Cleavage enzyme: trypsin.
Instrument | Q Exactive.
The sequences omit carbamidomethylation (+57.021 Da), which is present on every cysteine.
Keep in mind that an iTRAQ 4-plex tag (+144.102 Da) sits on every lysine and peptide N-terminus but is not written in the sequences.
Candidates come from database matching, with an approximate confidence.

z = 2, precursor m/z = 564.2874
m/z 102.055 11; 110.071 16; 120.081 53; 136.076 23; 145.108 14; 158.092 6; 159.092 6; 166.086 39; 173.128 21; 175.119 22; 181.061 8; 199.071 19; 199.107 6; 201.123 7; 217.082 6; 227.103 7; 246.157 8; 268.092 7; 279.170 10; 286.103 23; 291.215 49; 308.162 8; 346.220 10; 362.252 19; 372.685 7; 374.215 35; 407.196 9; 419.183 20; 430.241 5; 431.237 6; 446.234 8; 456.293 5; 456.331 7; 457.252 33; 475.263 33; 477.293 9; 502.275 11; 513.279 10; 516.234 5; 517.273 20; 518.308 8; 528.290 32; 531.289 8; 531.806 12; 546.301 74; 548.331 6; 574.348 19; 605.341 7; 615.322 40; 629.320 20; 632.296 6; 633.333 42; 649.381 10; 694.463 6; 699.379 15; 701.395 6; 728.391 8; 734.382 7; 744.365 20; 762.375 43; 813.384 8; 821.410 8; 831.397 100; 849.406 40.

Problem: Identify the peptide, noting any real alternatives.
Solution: TGATASESLF [0.99]

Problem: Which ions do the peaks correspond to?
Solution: 166.086: y1, 279.170: y2, 246.157: b1, 374.215: b3, 475.263: b4, 546.301: b5, 633.333: b6, 762.375: b7, 849.406: b8, 457.252: b4-H2O, 528.290: b5-H2O, 615.322: b6-H2O, 744.365: b7-H2O, 831.397: b8-H2O, 346.220: a3, 518.308: a5, 605.341: a6, 734.382: a7, 821.410: a8, 173.128: internal SL-CO, 199.071: internal SE-H2O, 201.123: internal SL, 217.082: internal SE, 102.055: immonium E, 120.081: immonium F, 145.108: whole tag